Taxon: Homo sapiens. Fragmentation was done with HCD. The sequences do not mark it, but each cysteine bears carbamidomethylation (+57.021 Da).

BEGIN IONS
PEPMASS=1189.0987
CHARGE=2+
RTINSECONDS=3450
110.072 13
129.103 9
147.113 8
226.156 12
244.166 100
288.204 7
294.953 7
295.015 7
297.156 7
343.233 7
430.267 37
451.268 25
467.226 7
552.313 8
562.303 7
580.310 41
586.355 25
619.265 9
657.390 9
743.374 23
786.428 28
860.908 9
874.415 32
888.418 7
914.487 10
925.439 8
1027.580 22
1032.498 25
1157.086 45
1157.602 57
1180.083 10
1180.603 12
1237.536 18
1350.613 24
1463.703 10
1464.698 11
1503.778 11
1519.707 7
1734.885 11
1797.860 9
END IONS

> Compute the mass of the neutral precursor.
Multiplying (m/z − 1.00728) by 2 gives a neutral mass of 2376.183 Da.

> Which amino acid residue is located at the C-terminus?
K, that is, lysine.

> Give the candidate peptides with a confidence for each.
LSLHEYMSM[Oxidation]ELLQEAGVSVPK (99%)

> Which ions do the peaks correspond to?
110.072 H immonium
129.103 y1-H2O
147.113 y1
226.156 y2-H2O
244.166 y2
343.233 y3
430.267 y4
451.268 b4
467.226 int. SLHE
552.313 a5
562.303 b5-H2O
580.310 b5
586.355 y6
619.265 b10 2+
657.390 y7
743.374 b6
786.428 y8
860.908 b14 2+
874.415 b7
914.487 y9
1027.580 y10
1032.498 y18 2+
1180.083 precursor-H2O 2+
1237.536 b10
1350.613 b11
1463.703 b12
1464.698 b12 iso1
1503.778 y14
1797.860 y16